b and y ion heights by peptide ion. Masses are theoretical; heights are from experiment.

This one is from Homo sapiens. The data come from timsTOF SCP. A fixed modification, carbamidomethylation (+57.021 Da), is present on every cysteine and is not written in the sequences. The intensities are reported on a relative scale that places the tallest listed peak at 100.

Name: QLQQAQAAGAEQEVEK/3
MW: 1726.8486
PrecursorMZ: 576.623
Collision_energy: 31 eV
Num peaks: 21
242.150 31 b2+
276.155 27 y2+
370.208 37 b3+
375.224 100 y3+
381.187 68 y6++
416.706 33 y7++
480.735 17 y9++
498.267 50 b4+
504.266 60 y4+
569.304 61 b5+
580.283 37 y11++
632.325 58 y5+
697.363 68 b6+
761.368 70 y6+
768.400 44 b7+
832.405 36 y7+
889.426 74 y8+
896.458 5 b9+
960.463 30 y9+
1031.500 37 y10+
1159.559 27 y11+

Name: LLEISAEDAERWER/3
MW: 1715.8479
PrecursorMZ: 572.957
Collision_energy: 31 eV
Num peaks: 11
356.218 31 b3+
423.714 68 y6++
481.228 47 y7++
581.268 49 y9++
624.784 100 y10++
681.326 78 y11++
745.847 60 y12++
802.389 48 y13++
846.422 37 y6+
961.449 5 y7+
1090.491 33 y8+

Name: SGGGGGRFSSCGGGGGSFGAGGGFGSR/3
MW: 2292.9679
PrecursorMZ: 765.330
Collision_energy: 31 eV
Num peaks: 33
262.151 57 y2+
319.172 69 y3+
383.186 70 y9++
466.241 33 y4+
500.236 100 y11++
523.262 38 y5+
529.248 56 b7+
557.257 60 y13++
580.284 38 y6+
585.768 97 y14++
591.241 79 b14++
614.279 44 y15++
619.752 63 b15++
637.305 64 y7+
642.789 57 y16++
648.263 53 b16++
676.316 23 b8+
691.779 53 b17++
708.342 92 y8+
722.805 10 y17++
763.348 41 b9+
765.313 14 b18++
765.364 35 y9+
766.321 11 y18++
793.824 40 b19++
829.342 61 b20++
850.380 24 b10+
857.853 61 b21++
883.371 45 y20++
912.432 28 y10+
999.464 56 y11+
1010.411 30 b11+
1056.486 36 y12+

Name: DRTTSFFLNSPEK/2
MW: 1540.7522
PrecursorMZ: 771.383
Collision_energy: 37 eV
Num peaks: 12
373.208 58 y3+
460.240 100 y4+
561.263 53 b5+
574.283 33 y5+
687.367 30 y6+
708.331 64 b6+
834.436 44 y7+
855.400 32 b7+
968.484 25 b8+
981.504 43 y8+
1082.526 40 b9+
1169.559 27 b10+